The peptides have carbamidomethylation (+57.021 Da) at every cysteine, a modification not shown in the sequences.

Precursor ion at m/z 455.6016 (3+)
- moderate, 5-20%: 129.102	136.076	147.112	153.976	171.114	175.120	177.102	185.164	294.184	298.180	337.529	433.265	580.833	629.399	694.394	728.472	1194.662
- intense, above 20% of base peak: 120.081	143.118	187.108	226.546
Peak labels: y1 175.12 | y5 629.40 | y6 728.47 | y7++ 433.27 | y10 1194.66 | b2 171.11 | a2 143.12
ID: VAVETHVVEILR
Chance of being right: 0.90
Chemical formula: C61H105N17O18 | Theoretical neutral mass: 1363.7823 Da | Precursor mass error: +0.5 ppm | Backbone bonds with an ion: 5 of 11 | Observed mass: 1363.783 Da

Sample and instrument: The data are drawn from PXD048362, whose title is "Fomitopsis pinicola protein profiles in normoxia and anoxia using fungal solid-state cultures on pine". Derived from Fomitopsis pinicola. The protein sample was treated with trypsin for digestion. The mass spectrometer was Orbitrap Exploris 480.